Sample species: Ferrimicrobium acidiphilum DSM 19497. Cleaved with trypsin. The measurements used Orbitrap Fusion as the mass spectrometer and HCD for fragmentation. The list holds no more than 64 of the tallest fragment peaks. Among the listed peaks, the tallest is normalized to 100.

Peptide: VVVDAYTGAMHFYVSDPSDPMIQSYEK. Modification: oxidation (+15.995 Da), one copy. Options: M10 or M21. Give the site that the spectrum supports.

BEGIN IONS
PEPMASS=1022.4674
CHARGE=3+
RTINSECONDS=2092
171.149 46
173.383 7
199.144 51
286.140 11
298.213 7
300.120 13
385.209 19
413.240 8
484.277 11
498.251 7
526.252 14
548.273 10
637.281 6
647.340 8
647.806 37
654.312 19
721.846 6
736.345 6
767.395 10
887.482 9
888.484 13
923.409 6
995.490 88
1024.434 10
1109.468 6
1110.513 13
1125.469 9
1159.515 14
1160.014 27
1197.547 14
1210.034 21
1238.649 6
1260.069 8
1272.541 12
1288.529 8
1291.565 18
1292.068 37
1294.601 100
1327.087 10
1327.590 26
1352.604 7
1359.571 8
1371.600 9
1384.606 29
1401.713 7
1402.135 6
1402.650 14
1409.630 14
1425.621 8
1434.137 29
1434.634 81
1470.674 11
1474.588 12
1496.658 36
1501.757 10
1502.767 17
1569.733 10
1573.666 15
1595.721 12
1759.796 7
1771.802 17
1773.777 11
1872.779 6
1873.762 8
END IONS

The modified site is M10, giving VVVDAYTGAM(ox)HFYVSDPSDPMIQSYEK. The fragment evidence, y11++ at 647.806, y8+ at 995.490 and y11+ at 1294.601, agrees with M10 but not with M21.

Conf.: 99%
Peak labels: y4+ (526.252), y5+ (654.312), y6+ (767.395), y8+ (995.490), y8++ (498.251), y9+ (1110.513), y10+ (1197.547), y11+ (1294.601), y11++ (647.806), y12+ (1409.630), y13+ (1496.658), y14+ (1595.721), y20++ (1159.515), y21++ (1210.034), y22++ (1291.565), y23++ (1327.087), y24++ (1384.606), y25++ (1434.137), b2+ (199.144), b3+ (298.213), b4+ (413.240), b5+ (484.277), b6+ (647.340), b13+ (1470.674), b14+ (1569.733), b16+ (1771.802), y5-NH3+ (637.281), y24-CH4SO++ (1352.604), y25-CH4SO++ (1402.135), y25-NH3++ (1425.621), a2+ (171.149), int VDA (286.140), int SDP (300.120), int VVDA (385.209), y20++ 13C (1160.014), y22++ 13C (1292.068), y23++ 13C (1327.590), y25++ 13C (1434.634)